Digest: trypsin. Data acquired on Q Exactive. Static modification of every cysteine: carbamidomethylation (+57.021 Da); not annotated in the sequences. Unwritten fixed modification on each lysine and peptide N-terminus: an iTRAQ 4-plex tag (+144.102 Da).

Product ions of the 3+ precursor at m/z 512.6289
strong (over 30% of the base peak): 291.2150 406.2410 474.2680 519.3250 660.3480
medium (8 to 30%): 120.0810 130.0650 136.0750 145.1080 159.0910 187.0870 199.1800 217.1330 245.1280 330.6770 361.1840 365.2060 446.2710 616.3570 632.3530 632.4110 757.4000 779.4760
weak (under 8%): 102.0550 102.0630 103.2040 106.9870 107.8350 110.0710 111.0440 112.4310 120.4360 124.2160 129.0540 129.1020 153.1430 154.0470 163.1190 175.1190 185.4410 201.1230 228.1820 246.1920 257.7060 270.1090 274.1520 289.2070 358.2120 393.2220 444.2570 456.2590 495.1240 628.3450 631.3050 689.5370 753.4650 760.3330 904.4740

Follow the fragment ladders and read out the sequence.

Converting the precursor at m/z 512.6289 (3+) to neutral mass gives 1534.865 Da.

Take water plus a proton (19.018) as the start and read the y series from the C-terminus:
y1 291.2150: +272.1972 = K(+144.10)
y2 406.2410: +115.0260 = D
y3 519.3250: +113.0840 = L/I
y4 632.4110: +113.0860 = L/I
y5 779.4760: +147.0650 = F
Subtracting the last y ion from MH+: 756.40 = a stretch that the mass alone does not identify

The b series is read from the N-terminus and starts from a proton (1.007):
b1 274.1520: +273.1447 = E with the terminal +144.10
b2 361.1840: +87.0320 = S
b3 474.2680: +113.0840 = L/I
b4 660.3480: +186.0800 = W
b5 757.4000: +97.0520 = P
b6 904.4740: +147.0740 = F

The matched peptide is ESLWPFLIDK, calculated mass 1534.864 Da. The masses do not tell L from I, so that choice is not read from the ladders.

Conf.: 99%
What each peak is:
- 291.2150: y1
- 474.2680: b3
- 660.3480: b4
- 406.2410: y2
- 519.3250: y3
- 632.4110: y4
- 159.0910: imm W
- 632.3530: a4
- 217.1330: internal-PF-CO
- 446.2710: a3
- 120.0810: imm F
- 245.1280: internal-PF
- 145.1080: cleaved tag
- 361.1840: b2
- 779.4760: y5
- 757.4000: b5
- 904.4740: b6
- 456.2590: b3-H2O
- 274.1520: b1
- 102.0550: imm E
- 201.1230: internal-SL
- 358.2120: internal-PFL